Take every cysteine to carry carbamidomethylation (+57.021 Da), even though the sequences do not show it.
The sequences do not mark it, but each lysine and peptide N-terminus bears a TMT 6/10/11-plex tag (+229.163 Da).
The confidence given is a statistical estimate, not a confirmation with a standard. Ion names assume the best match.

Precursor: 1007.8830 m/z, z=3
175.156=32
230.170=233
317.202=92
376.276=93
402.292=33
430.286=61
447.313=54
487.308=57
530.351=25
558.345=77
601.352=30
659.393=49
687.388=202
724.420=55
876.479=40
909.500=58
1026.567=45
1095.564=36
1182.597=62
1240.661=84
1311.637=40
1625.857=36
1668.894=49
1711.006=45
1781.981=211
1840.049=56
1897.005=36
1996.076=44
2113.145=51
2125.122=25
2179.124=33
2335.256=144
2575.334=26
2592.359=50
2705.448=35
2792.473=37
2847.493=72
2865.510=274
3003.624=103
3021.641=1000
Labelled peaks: 230.17 = cleaved tag, 317.20 = b1, 376.28 = y1, 402.29 = a2, 430.29 = b2, 447.31 = y2, 487.31 = b3, 530.35 = a4, 558.35 = b4, 659.39 = a5, 687.39 = b5, 724.42 = y5, 909.50 = y7, 1026.57 = b8, 1095.56 = y9, 1182.60 = y10, 1240.66 = b10, 1311.64 = y11, 1668.89 = y12, 1711.01 = b12, 1781.98 = y13, 1840.05 = b13, 1897.01 = y14, 1996.08 = y15, 2113.15 = b16, 2125.12 = y16, 2335.26 = y18, 2575.33 = b21, 2592.36 = y21, 2705.45 = y22, 3021.64 = parent
Ranked matches:
  SLGAEPLEVDLKESGEGQGGYAK (prob. 99%)
Modifications: only the fixed ones
Calculated monoisotopic mass: 3020.6275 Da
Precursor mass error: -0.1 ppm
Share of listed intensity explained: 83%
Cleavages seen: 17 of 22
Stretches of unproven order: P6-L7, G15-E16, G17-Q18, G19-Y21

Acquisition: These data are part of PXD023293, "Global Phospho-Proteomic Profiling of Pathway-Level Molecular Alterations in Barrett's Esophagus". Organism of origin: Homo sapiens. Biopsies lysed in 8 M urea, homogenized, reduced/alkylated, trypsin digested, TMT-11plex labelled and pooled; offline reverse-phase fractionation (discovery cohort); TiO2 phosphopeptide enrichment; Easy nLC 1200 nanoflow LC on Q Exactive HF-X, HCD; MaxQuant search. Conditions of this sample: material: esophageal biopsy; multiplexed: Barrett's esophagus, paired adjacent normal and non-Barrett's control biopsies. Proteins were proteolysed with trypsin. Data acquired on Q Exactive HF-X. Multiply charged fragments may be listed at their singly charged m/z, since the data were charge-deconvoluted.